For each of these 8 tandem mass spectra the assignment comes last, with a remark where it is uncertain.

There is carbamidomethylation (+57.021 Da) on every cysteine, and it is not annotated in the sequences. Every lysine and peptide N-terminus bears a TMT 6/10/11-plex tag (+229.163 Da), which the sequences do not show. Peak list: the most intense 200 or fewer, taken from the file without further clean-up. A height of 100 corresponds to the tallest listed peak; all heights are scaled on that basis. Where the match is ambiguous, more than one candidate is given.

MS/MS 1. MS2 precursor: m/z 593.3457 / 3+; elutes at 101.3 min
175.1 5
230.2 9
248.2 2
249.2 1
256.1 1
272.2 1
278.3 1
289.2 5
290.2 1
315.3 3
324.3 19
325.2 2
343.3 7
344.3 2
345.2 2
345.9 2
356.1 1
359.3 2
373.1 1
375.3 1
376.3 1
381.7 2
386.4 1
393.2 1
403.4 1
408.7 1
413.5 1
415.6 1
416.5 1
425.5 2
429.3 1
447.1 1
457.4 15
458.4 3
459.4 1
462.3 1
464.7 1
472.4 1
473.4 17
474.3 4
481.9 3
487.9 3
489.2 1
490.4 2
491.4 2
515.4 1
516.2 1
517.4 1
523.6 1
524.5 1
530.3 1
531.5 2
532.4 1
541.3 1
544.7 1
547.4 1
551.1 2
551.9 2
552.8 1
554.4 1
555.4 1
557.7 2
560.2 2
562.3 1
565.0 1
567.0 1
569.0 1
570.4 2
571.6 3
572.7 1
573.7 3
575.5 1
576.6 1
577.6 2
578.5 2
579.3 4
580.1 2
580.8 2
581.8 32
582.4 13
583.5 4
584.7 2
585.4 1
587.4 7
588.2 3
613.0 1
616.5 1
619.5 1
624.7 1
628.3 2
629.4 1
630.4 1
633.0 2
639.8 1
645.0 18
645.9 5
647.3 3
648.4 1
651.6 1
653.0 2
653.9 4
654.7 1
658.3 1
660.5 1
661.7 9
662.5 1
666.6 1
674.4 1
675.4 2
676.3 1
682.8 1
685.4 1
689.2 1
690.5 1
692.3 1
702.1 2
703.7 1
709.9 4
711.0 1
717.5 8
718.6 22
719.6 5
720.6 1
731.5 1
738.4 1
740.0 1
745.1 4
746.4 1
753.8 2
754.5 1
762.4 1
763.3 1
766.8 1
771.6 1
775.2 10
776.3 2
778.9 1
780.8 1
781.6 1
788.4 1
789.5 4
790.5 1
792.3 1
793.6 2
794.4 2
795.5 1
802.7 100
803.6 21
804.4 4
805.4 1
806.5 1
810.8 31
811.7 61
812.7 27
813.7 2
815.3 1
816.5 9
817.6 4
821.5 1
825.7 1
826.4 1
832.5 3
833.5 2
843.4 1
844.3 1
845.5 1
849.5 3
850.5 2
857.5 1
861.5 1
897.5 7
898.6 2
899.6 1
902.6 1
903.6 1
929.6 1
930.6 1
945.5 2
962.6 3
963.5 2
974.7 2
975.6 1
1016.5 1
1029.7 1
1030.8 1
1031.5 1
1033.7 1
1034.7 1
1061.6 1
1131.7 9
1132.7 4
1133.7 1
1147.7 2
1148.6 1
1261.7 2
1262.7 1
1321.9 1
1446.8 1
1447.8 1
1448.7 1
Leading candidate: INPYVLSDKDR (0.99)
Modified residues: only the fixed ones | Mass error: +0.7 ppm | Species: Homo sapiens
Fragment matches: y1 = 175.1, y3++ = 324.3, b1 = 343.3, b2 = 457.4, b2 isotope = 458.4, y6++ = 481.9, y7++ = 531.5, y3 = 647.3, y3 isotope = 648.4, y9++ = 661.7, b4 = 717.5, y10++ = 718.6, b9++ = 745.1, b10++ = 802.7, b5 = 816.5, b5 isotope = 817.6, y5-NH3 = 832.5, y5-NH3 isotope = 833.5, y5 = 849.5, y5 isotope = 850.5, y6-NH3 = 945.5, y6 = 962.6, y6 isotope = 963.5, b8 = 1131.7, b8 isotope = 1132.7

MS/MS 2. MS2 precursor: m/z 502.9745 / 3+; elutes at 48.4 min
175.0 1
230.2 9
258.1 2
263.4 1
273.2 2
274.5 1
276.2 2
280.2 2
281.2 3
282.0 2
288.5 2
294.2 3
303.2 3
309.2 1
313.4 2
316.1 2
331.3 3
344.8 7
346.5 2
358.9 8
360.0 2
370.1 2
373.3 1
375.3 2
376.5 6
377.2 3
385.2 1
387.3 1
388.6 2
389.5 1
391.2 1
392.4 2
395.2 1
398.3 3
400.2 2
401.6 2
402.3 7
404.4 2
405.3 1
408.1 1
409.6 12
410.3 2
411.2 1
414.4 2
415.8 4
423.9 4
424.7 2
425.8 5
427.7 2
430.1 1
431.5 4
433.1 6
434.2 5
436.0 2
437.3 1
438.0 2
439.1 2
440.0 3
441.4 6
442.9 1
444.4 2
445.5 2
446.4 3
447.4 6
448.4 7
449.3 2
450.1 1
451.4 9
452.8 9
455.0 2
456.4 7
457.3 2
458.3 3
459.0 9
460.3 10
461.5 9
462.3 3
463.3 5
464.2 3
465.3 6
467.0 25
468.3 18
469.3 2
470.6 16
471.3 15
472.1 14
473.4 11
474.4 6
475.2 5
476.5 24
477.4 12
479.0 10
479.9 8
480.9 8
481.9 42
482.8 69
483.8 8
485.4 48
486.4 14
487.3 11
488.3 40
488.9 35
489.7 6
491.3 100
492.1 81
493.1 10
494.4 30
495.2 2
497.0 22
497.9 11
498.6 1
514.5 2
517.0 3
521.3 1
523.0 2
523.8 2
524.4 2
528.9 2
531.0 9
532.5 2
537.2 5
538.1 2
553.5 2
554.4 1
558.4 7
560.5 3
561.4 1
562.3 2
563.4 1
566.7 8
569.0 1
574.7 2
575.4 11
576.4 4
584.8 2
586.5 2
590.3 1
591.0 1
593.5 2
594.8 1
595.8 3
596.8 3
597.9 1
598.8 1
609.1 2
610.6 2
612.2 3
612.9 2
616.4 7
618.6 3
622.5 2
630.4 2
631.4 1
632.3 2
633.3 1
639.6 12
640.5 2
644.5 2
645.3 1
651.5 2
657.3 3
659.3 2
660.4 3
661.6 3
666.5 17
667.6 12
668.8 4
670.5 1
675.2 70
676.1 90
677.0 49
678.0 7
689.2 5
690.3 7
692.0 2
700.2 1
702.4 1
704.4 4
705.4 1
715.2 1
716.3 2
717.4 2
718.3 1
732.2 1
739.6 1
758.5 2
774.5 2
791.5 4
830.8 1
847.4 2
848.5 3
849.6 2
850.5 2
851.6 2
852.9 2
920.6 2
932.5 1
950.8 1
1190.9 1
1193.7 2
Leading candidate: KESEQAK (0.90)
Modified residues: only the fixed ones | Mass error: -0.3 ppm | Species: Homo sapiens
Fragment matches: b2++ = 358.9, y2 = 447.4, b4++ = 467.0, p-H2O+++ = 497.0, b5++ = 531.0, y3 = 575.4, y3 isotope = 576.4, y4 = 704.4, y4 isotope = 705.4, y5 = 791.5

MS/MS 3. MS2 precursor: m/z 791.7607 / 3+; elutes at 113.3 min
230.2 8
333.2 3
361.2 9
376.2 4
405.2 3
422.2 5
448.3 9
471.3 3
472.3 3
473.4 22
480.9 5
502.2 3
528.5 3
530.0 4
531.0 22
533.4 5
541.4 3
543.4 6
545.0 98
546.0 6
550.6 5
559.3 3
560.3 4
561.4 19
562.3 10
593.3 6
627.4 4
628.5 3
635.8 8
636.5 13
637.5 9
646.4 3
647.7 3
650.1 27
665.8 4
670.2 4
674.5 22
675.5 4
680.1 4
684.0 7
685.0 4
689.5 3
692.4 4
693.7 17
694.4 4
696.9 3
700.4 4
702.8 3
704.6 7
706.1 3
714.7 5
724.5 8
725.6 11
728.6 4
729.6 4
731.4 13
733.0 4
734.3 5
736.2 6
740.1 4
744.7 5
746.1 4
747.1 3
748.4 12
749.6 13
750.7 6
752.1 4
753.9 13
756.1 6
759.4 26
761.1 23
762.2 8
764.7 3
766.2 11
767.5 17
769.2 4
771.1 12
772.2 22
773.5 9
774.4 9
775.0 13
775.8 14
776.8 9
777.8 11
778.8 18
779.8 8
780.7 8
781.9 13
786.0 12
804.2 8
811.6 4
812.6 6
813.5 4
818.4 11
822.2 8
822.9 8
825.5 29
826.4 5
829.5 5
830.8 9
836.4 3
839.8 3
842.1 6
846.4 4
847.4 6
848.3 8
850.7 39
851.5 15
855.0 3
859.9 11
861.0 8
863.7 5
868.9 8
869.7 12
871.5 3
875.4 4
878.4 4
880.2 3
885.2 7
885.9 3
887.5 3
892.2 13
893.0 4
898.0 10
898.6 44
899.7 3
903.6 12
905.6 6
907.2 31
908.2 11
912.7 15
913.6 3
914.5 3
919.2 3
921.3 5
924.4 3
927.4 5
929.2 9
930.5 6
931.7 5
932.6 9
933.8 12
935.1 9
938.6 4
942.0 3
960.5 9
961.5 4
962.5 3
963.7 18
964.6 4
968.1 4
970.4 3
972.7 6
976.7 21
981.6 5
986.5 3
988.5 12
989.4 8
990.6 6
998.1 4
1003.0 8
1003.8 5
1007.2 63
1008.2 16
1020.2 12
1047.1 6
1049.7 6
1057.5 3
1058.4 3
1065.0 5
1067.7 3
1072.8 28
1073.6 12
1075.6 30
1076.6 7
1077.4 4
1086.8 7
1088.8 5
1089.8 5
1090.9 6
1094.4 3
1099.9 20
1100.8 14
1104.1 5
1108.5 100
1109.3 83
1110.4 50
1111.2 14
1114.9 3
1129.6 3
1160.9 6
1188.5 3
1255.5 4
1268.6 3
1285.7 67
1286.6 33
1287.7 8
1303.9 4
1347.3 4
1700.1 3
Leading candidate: MSLLGKPLSYTSSQSCR (0.99)
Modified residues: only the fixed ones | Mass error: +0.2 ppm | Species: Homo sapiens
Fragment matches: b1 = 361.2, b2 = 448.3, b3-H2O = 543.4, b6++ = 545.0, b3 = 561.4, b8++ = 650.1, b4 = 674.5, b4 isotope = 675.5, b9++ = 693.7, y6 = 724.5, b5 = 731.4, b10-H2O++ = 766.2, b10++ = 775.0, p-H2O+++ = 786.0, y7 = 825.5, y7 isotope = 826.4, y13++ = 850.7, b13-H2O++ = 903.6, y14++ = 907.2, b13++ = 912.7, y15++ = 963.7, b14++ = 976.7, y8 = 988.5, y8 isotope = 989.4, y16++ = 1007.2, b15++ = 1020.2, y9 = 1075.6, y9 isotope = 1076.6, b6 = 1088.8, y11 = 1285.7, y11 isotope = 1286.6

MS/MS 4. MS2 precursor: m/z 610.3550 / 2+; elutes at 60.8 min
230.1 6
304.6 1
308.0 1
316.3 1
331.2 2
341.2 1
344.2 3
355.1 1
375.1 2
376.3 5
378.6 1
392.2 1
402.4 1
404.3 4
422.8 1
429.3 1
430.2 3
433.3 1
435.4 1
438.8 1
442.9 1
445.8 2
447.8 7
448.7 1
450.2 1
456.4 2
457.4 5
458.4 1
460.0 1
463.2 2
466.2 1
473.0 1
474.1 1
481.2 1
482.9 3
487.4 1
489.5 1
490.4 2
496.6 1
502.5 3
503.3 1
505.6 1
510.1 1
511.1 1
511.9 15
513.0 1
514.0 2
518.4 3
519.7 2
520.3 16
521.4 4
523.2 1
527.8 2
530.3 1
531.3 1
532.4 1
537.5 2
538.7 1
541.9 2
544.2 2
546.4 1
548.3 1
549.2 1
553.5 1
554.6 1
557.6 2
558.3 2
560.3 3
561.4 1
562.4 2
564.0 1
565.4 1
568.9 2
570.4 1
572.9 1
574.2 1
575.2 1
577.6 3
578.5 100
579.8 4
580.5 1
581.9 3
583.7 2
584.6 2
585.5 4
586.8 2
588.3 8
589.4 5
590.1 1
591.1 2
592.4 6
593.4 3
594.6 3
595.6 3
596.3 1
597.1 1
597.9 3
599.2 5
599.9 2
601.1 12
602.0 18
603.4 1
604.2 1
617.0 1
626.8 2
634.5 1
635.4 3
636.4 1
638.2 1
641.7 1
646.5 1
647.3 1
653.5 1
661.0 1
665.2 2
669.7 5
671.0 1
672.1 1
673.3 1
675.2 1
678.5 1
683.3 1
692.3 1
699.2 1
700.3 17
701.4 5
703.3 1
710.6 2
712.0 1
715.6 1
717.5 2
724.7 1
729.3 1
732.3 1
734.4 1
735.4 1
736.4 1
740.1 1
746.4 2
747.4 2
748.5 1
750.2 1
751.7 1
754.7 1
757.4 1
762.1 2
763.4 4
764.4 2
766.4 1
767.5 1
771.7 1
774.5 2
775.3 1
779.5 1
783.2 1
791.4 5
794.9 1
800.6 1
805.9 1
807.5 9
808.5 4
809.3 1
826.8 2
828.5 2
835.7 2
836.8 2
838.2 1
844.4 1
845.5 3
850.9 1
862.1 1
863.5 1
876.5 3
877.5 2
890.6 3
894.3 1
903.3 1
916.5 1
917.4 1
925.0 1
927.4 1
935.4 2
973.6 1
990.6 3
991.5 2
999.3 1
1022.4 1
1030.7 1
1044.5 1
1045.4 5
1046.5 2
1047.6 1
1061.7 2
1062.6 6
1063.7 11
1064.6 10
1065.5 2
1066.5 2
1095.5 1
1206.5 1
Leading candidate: NIQDGSK (0.98)
Modified residues: only the fixed ones | Mass error: -1.6 ppm | Species: Homo sapiens
Fragment matches: b1 = 344.2, y1 = 376.3, b2 = 457.4, b2 isotope = 458.4, y3 = 520.3, y3 isotope = 521.4, b3 = 585.5, p-H2O++ = 601.1, y4 = 635.4, y4 isotope = 636.4, b4 = 700.3, b4 isotope = 701.4, y5-NH3 = 746.4, y5 = 763.4, y5 isotope = 764.4, y6 = 876.5, y6 isotope = 877.5

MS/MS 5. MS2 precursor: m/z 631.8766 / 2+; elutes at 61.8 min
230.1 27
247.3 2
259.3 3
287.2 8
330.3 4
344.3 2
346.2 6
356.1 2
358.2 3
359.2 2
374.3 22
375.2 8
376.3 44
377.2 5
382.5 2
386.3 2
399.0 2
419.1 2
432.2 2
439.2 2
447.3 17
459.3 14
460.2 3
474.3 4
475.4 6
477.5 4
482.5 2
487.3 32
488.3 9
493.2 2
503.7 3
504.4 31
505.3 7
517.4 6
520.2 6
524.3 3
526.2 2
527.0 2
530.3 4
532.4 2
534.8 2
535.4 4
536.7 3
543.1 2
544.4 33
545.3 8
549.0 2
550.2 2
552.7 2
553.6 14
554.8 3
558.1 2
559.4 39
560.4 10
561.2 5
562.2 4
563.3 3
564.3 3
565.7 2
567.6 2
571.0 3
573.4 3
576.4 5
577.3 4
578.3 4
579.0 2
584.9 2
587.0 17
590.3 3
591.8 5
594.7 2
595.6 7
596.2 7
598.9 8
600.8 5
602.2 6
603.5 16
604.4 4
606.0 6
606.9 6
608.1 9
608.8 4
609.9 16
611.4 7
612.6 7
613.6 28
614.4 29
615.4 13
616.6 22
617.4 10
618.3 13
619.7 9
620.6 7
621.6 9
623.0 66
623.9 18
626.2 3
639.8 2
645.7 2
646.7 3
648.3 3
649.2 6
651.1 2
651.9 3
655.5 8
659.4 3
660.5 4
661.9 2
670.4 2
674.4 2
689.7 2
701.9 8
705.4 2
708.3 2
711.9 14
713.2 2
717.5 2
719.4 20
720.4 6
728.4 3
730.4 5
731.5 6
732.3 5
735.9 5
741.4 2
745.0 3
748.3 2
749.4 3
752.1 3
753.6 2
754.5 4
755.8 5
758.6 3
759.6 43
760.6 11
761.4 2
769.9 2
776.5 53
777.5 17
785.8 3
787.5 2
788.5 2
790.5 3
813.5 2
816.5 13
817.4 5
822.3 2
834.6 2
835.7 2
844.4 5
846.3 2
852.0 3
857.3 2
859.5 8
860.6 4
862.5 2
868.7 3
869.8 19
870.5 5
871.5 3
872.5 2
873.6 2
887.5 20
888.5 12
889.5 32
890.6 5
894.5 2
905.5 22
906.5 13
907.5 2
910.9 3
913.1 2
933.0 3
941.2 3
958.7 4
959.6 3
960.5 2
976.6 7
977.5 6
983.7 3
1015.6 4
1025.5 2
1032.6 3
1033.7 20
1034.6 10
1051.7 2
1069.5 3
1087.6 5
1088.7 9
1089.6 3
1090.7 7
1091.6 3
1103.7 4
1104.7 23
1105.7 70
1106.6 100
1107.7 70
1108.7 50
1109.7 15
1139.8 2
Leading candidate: GSLGSQGAK (0.99)
Modified residues: only the fixed ones | Mass error: -0.8 ppm | Species: Homo sapiens
Fragment matches: a1 = 259.3, b1 = 287.2, a2 = 346.2, b2 = 374.3, y1 = 376.3, y1 isotope = 377.2, y2 = 447.3, a3 = 459.3, b3 = 487.3, b3 isotope = 488.3, y3 = 504.4, y3 isotope = 505.3, b4 = 544.4, b4 isotope = 545.3, p-H2O++ = 623.0, y5 = 719.4, y5 isotope = 720.4, y6 = 776.5, y6 isotope = 777.5, b7 = 816.5, b7 isotope = 817.4, a8 = 859.5, b8-NH3 = 870.5, b8 = 887.5, b8 isotope = 888.5, y7 = 889.5, y7 isotope = 890.6, y8 = 976.6

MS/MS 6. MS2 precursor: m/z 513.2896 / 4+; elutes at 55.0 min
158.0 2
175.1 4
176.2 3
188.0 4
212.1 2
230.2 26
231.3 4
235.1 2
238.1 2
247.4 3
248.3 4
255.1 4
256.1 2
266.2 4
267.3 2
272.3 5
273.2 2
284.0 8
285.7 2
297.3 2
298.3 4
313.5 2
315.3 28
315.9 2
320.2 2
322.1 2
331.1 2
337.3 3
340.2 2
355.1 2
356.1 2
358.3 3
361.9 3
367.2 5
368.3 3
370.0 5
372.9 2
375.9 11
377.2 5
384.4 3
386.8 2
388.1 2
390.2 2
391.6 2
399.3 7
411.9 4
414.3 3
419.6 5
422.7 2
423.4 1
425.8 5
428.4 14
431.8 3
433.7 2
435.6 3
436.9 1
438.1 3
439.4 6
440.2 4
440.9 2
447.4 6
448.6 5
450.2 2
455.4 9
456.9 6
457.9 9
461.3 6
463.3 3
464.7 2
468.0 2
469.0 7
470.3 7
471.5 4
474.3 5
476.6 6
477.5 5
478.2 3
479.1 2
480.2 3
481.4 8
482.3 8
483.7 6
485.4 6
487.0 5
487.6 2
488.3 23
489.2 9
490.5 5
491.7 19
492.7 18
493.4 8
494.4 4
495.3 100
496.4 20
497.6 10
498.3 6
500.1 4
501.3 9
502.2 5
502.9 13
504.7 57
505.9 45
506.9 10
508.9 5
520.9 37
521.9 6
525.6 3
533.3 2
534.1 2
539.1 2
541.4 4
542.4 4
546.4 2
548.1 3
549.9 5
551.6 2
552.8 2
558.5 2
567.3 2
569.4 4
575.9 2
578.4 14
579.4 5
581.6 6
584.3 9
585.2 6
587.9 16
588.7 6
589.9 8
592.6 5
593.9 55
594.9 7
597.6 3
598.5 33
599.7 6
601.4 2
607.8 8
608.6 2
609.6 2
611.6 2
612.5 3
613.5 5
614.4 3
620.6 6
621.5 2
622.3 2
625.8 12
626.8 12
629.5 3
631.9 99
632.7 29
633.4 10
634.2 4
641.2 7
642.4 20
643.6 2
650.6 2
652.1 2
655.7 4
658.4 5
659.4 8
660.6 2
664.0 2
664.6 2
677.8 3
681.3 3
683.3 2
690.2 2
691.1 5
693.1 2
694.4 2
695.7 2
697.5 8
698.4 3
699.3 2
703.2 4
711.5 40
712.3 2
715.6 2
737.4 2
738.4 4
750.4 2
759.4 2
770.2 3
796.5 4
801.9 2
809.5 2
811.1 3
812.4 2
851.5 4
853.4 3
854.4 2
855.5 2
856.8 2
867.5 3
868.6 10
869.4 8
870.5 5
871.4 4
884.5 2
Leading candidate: FRPHQDANPEKPR (0.99)
Modified residues: only the fixed ones | Mass error: +0.9 ppm | Species: Homo sapiens
Fragment matches: y1 = 175.1, y2 = 272.3, y3++ = 315.3, b1 = 377.2, y5++ = 428.4, y7++ = 520.9, y8++ = 578.4, b11+++ = 593.9, b8++ = 598.5, y3 = 629.5, y9-H2O++ = 633.4, y9++ = 642.4

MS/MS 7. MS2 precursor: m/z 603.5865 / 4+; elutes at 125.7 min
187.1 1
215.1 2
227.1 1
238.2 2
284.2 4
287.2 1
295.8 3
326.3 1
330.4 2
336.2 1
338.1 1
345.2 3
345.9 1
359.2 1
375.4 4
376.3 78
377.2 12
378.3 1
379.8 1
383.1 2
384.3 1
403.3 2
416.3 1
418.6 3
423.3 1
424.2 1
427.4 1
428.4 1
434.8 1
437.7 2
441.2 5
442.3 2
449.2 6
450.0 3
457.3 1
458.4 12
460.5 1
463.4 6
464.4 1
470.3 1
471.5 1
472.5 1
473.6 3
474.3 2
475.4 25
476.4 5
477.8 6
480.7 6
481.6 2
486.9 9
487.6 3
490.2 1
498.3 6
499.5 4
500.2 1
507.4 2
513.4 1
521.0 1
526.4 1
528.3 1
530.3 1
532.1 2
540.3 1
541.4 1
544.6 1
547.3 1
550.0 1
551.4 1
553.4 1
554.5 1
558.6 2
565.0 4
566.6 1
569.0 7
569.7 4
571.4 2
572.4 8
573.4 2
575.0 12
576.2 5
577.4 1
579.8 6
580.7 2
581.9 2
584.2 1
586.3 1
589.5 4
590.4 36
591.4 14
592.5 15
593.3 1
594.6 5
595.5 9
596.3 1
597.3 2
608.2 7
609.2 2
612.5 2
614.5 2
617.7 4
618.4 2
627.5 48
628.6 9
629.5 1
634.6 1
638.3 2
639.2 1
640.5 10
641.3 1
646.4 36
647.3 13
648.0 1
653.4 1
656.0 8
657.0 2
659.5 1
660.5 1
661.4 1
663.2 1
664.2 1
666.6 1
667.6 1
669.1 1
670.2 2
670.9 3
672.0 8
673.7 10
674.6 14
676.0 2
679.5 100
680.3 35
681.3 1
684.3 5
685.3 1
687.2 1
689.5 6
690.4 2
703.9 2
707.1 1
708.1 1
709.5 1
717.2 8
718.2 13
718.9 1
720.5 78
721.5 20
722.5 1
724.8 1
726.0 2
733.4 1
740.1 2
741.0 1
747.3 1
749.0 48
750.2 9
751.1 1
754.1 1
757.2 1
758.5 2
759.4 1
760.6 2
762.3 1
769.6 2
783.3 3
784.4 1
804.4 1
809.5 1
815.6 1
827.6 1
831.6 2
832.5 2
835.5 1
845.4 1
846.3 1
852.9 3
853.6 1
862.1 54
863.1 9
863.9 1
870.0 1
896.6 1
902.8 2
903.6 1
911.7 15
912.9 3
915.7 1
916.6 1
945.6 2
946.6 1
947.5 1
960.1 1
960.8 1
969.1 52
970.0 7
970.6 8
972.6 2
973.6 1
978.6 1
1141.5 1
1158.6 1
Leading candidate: FSMPGFKGEGPEVDVK (0.99)
Modified residues: only the fixed ones | Mass error: -0.3 ppm | Species: Homo sapiens
Fragment matches: y2++ = 238.2, y3++ = 295.8, y4++ = 345.2, y1 = 376.3, y2-NH3 or y6++ = 458.4, y2 = 475.4, y2 isotope = 476.4, y7++ = 486.9, y3-H2O = 572.4, y3-H2O isotope = 573.4, y9++ = 579.8, y3 = 590.4, y3 isotope = 591.4, b3 = 595.5, b3 isotope = 596.3, b7++ = 627.5, b8++ = 656.0, y15+++ = 679.5, y4 = 689.5, y4 isotope = 690.4, b9++ = 720.5, b10++ = 749.0, b12++ = 862.1, b13++ = 911.7, b14++ = 969.1, y7 = 972.6, y7 isotope = 973.6

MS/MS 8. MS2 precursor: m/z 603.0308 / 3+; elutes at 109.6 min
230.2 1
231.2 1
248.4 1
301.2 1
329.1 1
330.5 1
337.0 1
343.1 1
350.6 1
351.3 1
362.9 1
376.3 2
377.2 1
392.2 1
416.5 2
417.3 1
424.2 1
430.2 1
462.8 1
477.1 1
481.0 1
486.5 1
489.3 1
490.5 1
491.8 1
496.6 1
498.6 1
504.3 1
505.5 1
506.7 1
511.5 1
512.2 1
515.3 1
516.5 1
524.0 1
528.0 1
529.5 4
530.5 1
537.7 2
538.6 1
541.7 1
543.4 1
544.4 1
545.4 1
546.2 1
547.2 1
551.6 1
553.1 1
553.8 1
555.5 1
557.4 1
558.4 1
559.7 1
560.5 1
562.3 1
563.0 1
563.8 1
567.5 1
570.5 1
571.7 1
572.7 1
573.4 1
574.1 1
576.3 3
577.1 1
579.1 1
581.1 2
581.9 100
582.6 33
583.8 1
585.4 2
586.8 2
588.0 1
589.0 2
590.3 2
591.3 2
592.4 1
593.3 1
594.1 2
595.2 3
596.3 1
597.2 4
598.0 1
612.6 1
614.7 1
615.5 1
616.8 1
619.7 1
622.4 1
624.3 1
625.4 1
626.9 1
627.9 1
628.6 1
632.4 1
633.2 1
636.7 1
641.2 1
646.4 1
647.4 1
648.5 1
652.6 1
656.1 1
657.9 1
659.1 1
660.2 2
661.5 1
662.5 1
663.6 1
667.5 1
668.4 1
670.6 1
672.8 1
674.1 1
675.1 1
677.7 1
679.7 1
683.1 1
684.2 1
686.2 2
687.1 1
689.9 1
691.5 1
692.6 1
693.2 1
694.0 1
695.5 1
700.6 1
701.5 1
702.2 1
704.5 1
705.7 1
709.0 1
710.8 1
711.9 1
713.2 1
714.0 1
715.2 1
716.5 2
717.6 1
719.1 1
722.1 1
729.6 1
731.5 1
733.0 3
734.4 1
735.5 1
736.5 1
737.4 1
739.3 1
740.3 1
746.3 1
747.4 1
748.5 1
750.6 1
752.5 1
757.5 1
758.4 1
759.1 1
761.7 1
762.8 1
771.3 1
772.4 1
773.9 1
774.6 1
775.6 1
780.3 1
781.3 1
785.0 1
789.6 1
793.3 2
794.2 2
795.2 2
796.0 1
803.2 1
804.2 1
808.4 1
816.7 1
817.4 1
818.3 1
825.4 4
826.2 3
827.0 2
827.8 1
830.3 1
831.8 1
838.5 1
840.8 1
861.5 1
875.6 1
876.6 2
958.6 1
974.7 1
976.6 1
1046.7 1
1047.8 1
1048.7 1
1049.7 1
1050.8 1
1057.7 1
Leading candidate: LKM[Oxidation]PEMNIK (0.45); else LKMPEM[Oxidation]NIK (0.45)
These differ only in where the modification sits.
Species: Homo sapiens
Fragment matches (top candidate): y1 = 376.3, y1 isotope = 377.2, y3-H2O = 585.4, p-H2O+++ = 597.2, y8++ = 733.0

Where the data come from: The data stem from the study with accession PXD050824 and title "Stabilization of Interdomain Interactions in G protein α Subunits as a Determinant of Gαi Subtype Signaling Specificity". Taxon: Homo sapiens. Enzyme used for proteolysis: trypsin. The mass spectrometer used was Orbitrap Fusion, with CID as the fragmentation method. MS2 resolution: low (0.5 m/z tolerance).